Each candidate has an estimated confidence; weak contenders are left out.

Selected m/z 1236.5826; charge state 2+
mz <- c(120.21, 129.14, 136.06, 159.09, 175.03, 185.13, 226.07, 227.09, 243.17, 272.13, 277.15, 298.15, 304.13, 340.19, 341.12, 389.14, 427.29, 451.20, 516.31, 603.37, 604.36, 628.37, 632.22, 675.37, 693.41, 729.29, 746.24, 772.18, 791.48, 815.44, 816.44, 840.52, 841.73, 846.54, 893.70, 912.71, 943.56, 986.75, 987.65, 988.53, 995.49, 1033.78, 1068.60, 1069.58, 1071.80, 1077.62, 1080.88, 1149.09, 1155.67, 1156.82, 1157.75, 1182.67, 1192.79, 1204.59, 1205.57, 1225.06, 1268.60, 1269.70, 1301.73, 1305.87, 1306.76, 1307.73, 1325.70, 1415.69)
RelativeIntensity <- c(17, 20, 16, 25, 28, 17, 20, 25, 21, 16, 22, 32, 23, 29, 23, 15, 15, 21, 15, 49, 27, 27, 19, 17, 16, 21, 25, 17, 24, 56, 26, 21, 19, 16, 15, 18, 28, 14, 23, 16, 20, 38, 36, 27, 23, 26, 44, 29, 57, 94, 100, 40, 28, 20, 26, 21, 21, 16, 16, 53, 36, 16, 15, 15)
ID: TCDSPQNPVDFISGPVPDSPFPR (almost certain, 99%)
Modifications: none | Chemical formula: C109H162N28O36S | Theoretical neutral mass: 2471.1427 Da | Precursor error: +3.2 ppm | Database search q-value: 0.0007 | Source protein: Ubiquitin carboxyl-terminal hydrolase 10 (Usp10, P52479) | Protein's organism: Mus musculus | Neutral mass: 2471.151 Da | Stretches of unproven order: T1-S4, P5-Q6, P8-D10, G14-V16, P17-D18, P20-F21
Annotated peaks: 1155.67 = y11 | 815.44 = y7 | 603.37 = y5 | 1033.78 = y19^2 | 1068.60 = y10 | 175.03 = y1 | 1069.58 = y10 M+1 | 816.44 = y7 M+1 | 746.24 = b7 | 1268.60 = y12 | 729.29 = b7-NH3 | 1204.59 = b11 | 632.22 = b6 | 120.21 = immonium F | 1269.70 = y12 M+1 | 272.13 = y2 | 389.14 = b4-H2O | 516.31 = y4 | 1415.69 = y13

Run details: This one is from Mus musculus. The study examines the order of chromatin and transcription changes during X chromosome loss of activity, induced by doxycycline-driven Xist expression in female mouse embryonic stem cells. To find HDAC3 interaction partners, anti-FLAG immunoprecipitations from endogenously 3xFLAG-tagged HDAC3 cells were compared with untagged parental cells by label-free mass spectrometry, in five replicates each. Nuclear extracts, anti-FLAG M2 magnetic bead IP, on-bead trypsin/LysC digestion, C18 StageTip desalting; nano-LC on 50 cm C18 column, 100 min gradient, Orbitrap Fusion with HCD fragmentation and ion trap MS2; label-free quantification. Conditions of this sample: strain: TX1072 female embryonic stem cell line or derived clone; material: embryonic stem cell nuclear extract; extract: anti-FLAG immunoprecipitation, on-bead digest. The protease here was trypsin. Instrument: Orbitrap Fusion; fragmentation: HCD. Fragment tolerance: 0.5 m/z.